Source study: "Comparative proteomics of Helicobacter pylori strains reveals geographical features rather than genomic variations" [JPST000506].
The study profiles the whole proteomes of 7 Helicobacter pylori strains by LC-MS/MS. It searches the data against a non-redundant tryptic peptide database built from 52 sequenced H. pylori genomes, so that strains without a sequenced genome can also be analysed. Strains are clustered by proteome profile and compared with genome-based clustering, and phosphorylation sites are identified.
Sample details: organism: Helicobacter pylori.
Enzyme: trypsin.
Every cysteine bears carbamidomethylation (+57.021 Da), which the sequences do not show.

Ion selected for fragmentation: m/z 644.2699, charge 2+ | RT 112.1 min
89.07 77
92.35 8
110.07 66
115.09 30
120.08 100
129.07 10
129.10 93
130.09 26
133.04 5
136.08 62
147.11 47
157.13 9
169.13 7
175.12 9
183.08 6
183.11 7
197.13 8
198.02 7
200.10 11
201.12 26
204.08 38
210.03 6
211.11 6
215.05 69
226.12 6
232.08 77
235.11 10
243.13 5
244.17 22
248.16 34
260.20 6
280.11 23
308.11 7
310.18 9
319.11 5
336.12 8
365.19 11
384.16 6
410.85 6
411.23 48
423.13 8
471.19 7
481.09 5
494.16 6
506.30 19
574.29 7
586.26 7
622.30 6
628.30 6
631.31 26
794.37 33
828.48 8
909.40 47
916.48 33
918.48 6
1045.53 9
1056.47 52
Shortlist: {"ACFDYGYYTK": "firm, 99%"}
Modifications: only the fixed ones
Molecular formula: C60H78N12O18S
Cleavages seen: 8 of 9
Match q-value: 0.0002
Precursor neutral mass: 1286.525 Da
Order not shown by the fragments: A1-C2
Peaks accounted for: 147.11 y1 | 248.16 y2 | 411.23 y3 | 574.29 y4 | 631.31 y5 | 794.37 y6 | 909.40 y7 | 1056.47 y8 | 232.08 b2 | 129.10 y1-H2O | 130.09 y1-NH3 | 204.08 a2 | 280.11 int. CF-CO | 308.11 int. CF | 336.12 int. DYG | 423.13 int. CFD | 120.08 immonium F | 133.04 immonium C(cam) | 136.08 immonium Y